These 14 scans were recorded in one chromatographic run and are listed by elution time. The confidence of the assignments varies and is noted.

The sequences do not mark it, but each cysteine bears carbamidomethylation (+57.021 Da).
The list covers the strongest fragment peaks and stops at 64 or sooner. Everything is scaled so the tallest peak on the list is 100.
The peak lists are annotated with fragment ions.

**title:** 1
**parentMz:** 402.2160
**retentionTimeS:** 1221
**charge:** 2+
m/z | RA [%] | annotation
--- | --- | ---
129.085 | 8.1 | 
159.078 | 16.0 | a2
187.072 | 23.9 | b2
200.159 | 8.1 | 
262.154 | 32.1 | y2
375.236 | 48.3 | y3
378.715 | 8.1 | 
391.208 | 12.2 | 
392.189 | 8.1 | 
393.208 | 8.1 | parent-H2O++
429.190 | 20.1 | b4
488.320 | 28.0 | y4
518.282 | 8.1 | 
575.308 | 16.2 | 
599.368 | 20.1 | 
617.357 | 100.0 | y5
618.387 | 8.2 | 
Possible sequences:
- GEEILSR | 0.99

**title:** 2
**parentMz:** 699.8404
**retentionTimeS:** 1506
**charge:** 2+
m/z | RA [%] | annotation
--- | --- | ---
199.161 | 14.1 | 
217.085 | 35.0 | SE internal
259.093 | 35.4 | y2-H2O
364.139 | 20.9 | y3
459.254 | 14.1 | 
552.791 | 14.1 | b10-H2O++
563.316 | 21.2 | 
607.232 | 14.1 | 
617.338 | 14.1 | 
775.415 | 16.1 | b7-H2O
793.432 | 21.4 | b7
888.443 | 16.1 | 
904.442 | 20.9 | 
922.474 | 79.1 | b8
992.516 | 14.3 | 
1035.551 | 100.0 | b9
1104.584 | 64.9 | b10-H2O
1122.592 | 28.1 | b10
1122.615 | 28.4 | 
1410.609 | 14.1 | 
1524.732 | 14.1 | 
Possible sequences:
- VVVHQETEISEE | 0.90

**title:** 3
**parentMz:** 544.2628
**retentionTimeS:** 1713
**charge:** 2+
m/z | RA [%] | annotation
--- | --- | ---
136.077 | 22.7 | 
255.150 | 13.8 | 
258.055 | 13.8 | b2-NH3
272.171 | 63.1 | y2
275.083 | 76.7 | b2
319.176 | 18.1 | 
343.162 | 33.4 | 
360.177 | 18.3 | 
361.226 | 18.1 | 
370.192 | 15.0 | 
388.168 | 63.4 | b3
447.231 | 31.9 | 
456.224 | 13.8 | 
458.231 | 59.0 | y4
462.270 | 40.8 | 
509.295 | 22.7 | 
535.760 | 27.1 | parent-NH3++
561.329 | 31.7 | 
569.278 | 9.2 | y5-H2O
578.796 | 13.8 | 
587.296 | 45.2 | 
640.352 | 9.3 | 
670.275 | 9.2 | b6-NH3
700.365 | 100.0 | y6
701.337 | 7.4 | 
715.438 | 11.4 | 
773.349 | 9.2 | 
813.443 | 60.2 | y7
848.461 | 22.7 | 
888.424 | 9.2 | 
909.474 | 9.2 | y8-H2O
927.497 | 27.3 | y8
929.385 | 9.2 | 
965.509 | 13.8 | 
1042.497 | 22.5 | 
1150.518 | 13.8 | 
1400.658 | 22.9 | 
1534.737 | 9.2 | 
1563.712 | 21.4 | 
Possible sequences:
- CNILEGEPR | 0.99

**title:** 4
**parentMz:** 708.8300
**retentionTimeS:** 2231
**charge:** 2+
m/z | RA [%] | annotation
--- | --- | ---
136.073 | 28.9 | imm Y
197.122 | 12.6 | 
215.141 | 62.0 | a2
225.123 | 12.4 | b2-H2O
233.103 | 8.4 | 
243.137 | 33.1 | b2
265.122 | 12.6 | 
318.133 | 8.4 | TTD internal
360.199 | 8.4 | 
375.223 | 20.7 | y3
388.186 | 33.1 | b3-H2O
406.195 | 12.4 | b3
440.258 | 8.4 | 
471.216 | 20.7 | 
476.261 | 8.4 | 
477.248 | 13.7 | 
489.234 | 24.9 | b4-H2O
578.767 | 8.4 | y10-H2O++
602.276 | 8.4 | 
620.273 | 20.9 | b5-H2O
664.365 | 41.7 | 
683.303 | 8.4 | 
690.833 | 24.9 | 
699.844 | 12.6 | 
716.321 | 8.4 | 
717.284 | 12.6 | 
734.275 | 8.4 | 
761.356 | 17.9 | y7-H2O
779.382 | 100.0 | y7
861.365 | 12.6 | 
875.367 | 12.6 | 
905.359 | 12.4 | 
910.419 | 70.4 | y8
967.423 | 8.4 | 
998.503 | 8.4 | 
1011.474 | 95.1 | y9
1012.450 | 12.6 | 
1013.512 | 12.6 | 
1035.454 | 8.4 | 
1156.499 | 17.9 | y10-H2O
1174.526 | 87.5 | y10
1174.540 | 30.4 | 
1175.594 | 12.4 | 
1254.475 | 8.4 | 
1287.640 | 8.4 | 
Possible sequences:
- EIYTMDSTTDIK | 0.90

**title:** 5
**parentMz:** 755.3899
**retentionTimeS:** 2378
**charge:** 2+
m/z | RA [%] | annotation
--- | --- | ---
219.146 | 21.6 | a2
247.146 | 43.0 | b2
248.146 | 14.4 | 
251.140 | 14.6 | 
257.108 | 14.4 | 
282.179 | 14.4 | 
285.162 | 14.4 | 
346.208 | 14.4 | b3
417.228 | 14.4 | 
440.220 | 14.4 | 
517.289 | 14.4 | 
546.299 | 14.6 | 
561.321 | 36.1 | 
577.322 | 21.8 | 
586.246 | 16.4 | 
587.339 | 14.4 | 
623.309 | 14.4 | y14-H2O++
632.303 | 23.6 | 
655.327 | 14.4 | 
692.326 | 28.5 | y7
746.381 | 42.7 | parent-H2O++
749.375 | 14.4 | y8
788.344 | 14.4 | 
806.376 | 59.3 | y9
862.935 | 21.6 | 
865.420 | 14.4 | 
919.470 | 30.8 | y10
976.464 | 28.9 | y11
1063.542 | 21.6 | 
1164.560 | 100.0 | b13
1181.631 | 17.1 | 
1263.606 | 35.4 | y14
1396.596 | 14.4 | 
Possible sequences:
- VFVTSGLGGMSGAQAK | 0.90

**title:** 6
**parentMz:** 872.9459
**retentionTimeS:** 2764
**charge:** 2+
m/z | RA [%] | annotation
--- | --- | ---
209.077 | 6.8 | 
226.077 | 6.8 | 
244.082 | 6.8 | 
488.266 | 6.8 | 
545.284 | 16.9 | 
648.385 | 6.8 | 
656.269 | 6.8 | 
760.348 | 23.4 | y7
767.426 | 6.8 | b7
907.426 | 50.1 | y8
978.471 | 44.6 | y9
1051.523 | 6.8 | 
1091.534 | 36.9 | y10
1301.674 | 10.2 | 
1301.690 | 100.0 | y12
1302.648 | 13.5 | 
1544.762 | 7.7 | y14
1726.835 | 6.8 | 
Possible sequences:
- VTNEPILAFSQGSPER | 0.90

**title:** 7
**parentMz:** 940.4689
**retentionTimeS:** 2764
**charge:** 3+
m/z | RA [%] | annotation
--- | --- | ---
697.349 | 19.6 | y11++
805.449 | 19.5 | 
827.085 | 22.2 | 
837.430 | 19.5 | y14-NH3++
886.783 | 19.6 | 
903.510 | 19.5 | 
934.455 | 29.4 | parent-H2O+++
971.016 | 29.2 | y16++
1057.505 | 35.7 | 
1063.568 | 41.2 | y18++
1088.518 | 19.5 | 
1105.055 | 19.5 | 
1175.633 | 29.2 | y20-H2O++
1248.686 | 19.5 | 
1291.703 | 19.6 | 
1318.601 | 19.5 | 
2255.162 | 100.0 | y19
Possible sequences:
- YCQLENAHLVVVTSRDEQNFLQR | 0.60
- something unlisted | 0.40

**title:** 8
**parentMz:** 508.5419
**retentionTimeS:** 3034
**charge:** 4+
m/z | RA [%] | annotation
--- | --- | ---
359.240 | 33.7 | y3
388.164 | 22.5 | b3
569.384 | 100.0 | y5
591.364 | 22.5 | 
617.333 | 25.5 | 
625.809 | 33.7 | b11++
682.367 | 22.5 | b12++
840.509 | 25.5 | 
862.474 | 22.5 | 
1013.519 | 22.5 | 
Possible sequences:
- YSHLSSNKFSVLVPLLAR | 0.90

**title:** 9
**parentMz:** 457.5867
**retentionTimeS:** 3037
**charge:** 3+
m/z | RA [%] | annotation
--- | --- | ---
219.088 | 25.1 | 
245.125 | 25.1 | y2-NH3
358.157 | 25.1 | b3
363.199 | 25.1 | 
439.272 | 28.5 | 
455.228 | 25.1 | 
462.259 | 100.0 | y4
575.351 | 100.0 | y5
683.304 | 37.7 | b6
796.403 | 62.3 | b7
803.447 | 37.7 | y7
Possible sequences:
- HGYPIDLLLSSR | 0.90

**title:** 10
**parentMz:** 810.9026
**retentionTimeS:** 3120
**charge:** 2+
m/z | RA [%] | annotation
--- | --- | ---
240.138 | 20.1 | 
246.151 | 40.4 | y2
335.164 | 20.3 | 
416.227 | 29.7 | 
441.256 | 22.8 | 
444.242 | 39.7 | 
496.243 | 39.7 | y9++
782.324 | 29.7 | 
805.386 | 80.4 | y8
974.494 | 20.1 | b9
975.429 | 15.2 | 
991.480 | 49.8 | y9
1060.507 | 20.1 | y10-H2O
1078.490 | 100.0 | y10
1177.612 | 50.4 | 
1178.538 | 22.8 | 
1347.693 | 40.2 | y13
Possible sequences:
- LCGIVSWGTGCALAR | 0.90

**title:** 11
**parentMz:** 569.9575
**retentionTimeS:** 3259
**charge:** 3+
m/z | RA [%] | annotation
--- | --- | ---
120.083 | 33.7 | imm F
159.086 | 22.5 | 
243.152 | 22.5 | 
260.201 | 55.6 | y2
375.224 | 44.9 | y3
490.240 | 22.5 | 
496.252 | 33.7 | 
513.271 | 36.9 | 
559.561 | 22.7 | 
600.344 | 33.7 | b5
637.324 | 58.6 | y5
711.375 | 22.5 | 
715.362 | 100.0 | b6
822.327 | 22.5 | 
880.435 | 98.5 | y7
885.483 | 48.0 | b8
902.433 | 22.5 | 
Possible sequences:
- AMLRQDIGWFDDLK | 0.90

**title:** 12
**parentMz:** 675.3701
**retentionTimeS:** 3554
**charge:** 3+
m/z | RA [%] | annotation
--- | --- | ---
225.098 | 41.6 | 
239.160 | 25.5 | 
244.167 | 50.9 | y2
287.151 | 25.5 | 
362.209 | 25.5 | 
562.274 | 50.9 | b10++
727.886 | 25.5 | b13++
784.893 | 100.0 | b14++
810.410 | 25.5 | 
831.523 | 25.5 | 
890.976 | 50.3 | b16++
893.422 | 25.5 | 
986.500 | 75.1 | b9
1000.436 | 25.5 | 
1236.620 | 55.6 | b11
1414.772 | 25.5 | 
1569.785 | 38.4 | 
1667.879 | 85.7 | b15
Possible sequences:
- GRDSTQLLDHLFANVIPK | 0.90

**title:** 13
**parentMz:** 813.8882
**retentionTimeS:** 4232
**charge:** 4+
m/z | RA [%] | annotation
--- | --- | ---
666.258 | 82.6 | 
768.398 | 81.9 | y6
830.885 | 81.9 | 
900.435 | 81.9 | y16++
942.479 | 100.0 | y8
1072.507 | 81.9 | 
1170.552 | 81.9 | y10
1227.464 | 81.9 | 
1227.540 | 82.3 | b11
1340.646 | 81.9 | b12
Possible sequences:
- DLAM[+15.9949]MIHDQGVLIDSIEANVESSEVHVER | 0.25
- DLAMM[+15.9949]IHDQGVLIDSIEANVESSEVHVER | 0.25
- DLAMMIHDQGDLIDSIEANVESSEVHVER | 0.05
- something unlisted | 0.45

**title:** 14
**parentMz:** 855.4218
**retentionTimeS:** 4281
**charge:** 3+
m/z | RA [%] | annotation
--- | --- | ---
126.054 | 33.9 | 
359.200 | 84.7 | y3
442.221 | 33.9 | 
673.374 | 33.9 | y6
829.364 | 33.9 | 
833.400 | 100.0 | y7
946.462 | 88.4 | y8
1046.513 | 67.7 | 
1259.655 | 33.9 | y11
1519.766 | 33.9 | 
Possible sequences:
- QLADSSMDVVVCTLVLCSVQSPR | 0.60
- something unlisted | 0.40

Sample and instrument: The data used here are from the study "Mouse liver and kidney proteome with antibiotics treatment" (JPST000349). Species: Mus musculus. Recorded for this sample: material: liver. The peptides result from digestion with trypsin. Run on TripleTOF 5600.